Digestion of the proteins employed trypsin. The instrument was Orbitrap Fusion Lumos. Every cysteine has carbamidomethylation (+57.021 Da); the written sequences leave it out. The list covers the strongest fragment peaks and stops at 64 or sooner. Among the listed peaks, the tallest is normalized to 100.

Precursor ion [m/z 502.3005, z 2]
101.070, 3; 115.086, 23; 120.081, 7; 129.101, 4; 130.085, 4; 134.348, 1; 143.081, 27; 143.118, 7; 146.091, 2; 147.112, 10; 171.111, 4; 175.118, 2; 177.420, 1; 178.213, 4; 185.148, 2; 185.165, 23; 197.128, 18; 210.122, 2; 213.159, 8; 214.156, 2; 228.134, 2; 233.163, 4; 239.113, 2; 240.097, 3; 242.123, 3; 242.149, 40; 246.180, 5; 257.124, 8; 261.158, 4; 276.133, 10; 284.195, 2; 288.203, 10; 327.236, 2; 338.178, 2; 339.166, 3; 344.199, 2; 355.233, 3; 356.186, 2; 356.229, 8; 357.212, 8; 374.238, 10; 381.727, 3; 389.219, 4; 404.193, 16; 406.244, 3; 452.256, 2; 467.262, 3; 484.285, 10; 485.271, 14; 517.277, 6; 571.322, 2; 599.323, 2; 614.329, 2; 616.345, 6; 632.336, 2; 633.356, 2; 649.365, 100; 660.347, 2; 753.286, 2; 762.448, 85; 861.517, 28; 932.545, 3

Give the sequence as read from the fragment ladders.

Precursor at m/z 502.3005 and 2+, hence neutral mass 1002.586 Da.

y series, read from the C-terminus, beginning at water plus a proton (19.018):
y1 147.112: +128.094 = K
y2 246.180: +99.068 = V
y3 374.238: +128.058 = Q
y5 649.365: +275.127 = a gap that fits F + Q, or K + M(+15.99) (order open)
y6 762.448: +113.083 = L/I
y7 861.517: +99.069 = V
y8 932.545: +71.028 = A
Gap between the last y ion and the whole peptide (MH+): 71.05 = A

b series, reading in from the N-terminus, initial value a proton (1.007):
b2 143.081: +142.074 = a gap consistent with A + A
b3 242.149: +99.068 = V
b4 355.233: +113.084 = L/I

These singly charged ions give only part of the sequence: AAVL[275.127]QVK. L = Leu or Ile.

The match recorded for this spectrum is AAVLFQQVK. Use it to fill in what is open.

Gap 275.127 -> FQ (275.127)
The peptide's calculated mass is 1002.586 Da.

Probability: 99%
Explained peaks: {"immonium Q": 101.070, "a2": 115.086, "immonium F": 120.081, "y1-H2O": 129.101, "y1-NH3": 130.085, "b2": 143.081, "int(AV-CO)": 143.118, "y1": 147.112, "int(AV)": 171.111, "int(VL-CO)": 185.165, "int(VL)": 213.159, "a3": 214.156, "int(QV)": 228.134, "int(LF-CO)": 233.163, "b3": 242.149, "y2": 246.180, "int(QQ)": 257.124, "int(LF)": 261.158, "int(FQ)": 276.133, "int(AVL)": 284.195, "a4": 327.236, "b4": 355.233, "y3-H2O": 356.229, "y3-NH3": 357.212, "y3": 374.238, "y6++": 381.727, "int(LFQ)": 389.219, "int(FQQ)": 404.193, "b5-H2O": 484.285, "y4-NH3": 485.271, "int(LFQQ)": 517.277, "y5-NH3": 632.336, "y5": 649.365, "y6": 762.448, "y7": 861.517, "y8": 932.545}